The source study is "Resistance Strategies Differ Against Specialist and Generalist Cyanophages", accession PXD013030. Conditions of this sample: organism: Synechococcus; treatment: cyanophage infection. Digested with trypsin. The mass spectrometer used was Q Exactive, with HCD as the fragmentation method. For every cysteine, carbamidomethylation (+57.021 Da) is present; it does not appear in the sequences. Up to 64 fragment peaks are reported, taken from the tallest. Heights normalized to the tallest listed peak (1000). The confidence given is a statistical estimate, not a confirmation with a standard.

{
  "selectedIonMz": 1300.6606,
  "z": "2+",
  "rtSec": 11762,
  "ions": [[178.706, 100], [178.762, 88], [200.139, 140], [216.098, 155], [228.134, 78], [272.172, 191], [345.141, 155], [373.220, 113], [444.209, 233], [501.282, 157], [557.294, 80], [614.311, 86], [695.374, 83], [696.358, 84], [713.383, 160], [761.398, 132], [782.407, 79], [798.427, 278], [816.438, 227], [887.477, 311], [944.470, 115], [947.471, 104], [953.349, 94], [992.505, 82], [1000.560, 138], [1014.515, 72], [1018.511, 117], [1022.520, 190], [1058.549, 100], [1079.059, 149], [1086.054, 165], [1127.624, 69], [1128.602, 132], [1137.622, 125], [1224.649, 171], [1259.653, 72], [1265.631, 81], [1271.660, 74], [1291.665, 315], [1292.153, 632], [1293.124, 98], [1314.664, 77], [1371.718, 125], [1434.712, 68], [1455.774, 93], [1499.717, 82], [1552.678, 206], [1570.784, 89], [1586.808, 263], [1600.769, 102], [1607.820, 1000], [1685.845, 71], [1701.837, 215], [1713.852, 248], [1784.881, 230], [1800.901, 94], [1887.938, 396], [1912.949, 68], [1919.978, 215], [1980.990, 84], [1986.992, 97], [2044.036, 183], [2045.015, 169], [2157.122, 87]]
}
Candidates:
1) NTEVLGVSVDSQFSHLAW[Oxidation]IQTPR	leaning
Assigned peaks: 216.098 b2, 272.172 y2, 345.141 b3, 373.220 y3, 444.209 b4, 501.282 y4, 557.294 b5, 614.311 b6, 695.374 b7-H2O, 696.358 b7-NH3, 713.383 b7, 782.407 b8-H2O, 798.427 y6-H2O, 816.438 y6, 887.477 y7, 944.470 y16++, 1000.560 y8, 1014.515 b10, 1022.520 y18++, 1079.059 y19++, 1128.602 y20++, 1137.622 y9, 1224.649 y10, 1291.665 precursor-H2O++, 1292.153 precursor-NH3++, 1371.718 y11, 1586.808 y13, 1600.769 b15, 1685.845 a16, 1701.837 y14, 1713.852 b16, 1784.881 b17, 1800.901 y15, 1887.938 y16, 2044.036 y18, 2157.122 y19